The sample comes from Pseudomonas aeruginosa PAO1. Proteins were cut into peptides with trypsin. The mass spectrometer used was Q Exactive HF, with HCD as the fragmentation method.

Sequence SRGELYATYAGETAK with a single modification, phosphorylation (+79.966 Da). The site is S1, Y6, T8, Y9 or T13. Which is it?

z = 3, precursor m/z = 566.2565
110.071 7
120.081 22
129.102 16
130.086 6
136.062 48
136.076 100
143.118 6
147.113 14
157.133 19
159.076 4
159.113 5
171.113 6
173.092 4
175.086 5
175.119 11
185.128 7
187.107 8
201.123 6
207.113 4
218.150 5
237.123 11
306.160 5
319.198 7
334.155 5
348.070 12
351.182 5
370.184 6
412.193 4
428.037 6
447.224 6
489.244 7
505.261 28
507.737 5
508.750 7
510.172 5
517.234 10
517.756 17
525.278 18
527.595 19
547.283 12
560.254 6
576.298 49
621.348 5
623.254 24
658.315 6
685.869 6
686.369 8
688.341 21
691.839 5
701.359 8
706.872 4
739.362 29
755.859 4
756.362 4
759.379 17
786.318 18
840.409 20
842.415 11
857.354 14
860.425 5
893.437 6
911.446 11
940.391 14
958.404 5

The assignment to S1 agrees with b4 at 510.172 and b5 at 623.254, while the assignment to Y6 does not. It is S1, and not T8, that fits b5 at 623.254, b6 at 786.318 and y8 at 840.409. Fits S1, not Y9: b5 at 623.254, y7 at 739.362 and y8 at 840.409. Answer: S1 (S(+79.97)RGELYATYAGETAK).

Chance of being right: 0.99
Assigned peaks: 129.102 is y1-H2O | 130.086 is y1-NH3 | 136.076 is imm(Y) | 147.113 is y1 | 173.092 is internal-AT | 201.123 is y2-NH3 | 218.150 is y2 | 319.198 is y3 | 370.184 is y7²⁺ | 412.193 is b4-H3PO4 | 447.224 is y9-H2O²⁺ | 505.261 is y5 | 510.172 is b4 | 525.278 is b5-H3PO4 | 560.254 is prec-H2O³⁺ | 576.298 is y6 | 623.254 is b5 | 688.341 is b6-H3PO4 | 739.362 is y7 | 759.379 is b7-H3PO4 | 786.318 is b6 | 840.409 is y8 | 857.354 is b7 | 860.425 is b8-H3PO4 | 893.437 is y9-H2O | 911.446 is y9 | 940.391 is b8-H2O | 958.404 is b8